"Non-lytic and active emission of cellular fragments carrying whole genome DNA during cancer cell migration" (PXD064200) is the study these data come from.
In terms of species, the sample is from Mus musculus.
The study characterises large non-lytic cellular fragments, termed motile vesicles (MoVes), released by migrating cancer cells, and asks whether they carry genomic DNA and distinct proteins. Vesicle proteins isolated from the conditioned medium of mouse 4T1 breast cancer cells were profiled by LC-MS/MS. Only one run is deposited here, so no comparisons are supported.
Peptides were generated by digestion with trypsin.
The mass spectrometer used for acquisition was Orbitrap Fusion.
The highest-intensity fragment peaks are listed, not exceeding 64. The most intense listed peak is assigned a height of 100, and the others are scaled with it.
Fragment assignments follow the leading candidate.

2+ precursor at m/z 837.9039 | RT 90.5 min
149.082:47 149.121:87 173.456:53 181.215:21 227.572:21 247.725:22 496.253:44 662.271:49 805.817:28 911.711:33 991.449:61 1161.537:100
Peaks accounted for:
y(11)	1161.537
y(9)	991.449
y(6)	662.271
b(7)-H2O	496.253
Possible peptides:
- GAGTGGLGLTVEGPC(cm)EAK: possible, 60%
- something else: possible, 40%
Neutral mass: 1673.793 Da